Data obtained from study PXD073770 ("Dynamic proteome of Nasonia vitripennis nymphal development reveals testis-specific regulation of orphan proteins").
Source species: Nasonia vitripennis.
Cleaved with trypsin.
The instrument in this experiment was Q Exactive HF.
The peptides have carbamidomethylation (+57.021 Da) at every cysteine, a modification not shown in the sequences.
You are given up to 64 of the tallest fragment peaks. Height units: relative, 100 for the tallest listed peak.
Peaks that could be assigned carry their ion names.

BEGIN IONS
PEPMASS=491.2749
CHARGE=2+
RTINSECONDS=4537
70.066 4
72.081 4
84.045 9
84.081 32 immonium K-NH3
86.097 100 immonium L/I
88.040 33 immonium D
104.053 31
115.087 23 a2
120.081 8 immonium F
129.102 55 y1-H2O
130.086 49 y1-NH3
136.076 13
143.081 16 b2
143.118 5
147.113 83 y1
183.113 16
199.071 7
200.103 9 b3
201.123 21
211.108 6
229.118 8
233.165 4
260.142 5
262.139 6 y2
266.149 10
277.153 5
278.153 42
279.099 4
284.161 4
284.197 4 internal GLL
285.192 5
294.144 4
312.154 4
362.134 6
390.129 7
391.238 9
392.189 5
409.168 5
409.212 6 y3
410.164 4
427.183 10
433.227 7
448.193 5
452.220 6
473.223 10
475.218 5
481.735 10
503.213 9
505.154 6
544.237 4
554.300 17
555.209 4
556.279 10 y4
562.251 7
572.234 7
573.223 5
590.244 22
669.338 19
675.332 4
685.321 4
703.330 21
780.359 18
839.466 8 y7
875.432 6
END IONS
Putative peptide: AAGLLFFDK [99%]
PTMs: none
Elemental formula: C48H72N10O12
Precursor error: +2.2 ppm
Matched intensity: 49%
From protein: Endonuclease (100120468, A0A7M7Q263)
Residues: 320-328
Species: Nasonia vitripennis
Observed mass: 980.535 Da